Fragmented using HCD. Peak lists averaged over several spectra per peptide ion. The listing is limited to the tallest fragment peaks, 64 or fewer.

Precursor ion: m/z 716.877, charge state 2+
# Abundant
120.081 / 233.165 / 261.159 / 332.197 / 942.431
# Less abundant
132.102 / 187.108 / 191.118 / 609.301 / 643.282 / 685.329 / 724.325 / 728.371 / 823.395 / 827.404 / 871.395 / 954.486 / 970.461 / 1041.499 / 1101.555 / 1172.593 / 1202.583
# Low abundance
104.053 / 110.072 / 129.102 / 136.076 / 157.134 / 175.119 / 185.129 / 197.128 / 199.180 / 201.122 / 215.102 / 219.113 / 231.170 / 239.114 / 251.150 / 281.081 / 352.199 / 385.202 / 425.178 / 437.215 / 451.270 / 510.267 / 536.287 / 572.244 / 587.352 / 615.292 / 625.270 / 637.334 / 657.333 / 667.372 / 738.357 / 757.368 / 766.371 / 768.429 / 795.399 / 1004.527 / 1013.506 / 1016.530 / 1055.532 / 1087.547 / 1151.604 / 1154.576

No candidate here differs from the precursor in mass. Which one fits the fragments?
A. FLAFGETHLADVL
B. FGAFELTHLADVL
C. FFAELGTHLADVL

Candidate A, FLAFGETHLADVL.

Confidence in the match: 0.99
Peak annotations:
233.165	a(2)
120.081	F immonium
261.159	b(2)
332.197	b(3)
1172.593	y(11)
1202.583	b(11)
954.486	y(9)
1101.555	y(10)
132.102	y(1)
191.118	int AF-CO
187.108	int DV-CO
110.072	H immonium
251.150	int HL
231.170	y(2)
437.215	int HLAD
425.178	int GETH
667.372	y(6)
215.102	int DV
1016.530	b(9)
352.199	int THL
768.429	y(7)
157.134	int LA-CO
536.287	b(5)
185.129	int LA
219.113	int AF
239.114	int TH
766.371	b(7)
1154.576	y(11)-H2O
1087.547	b(10)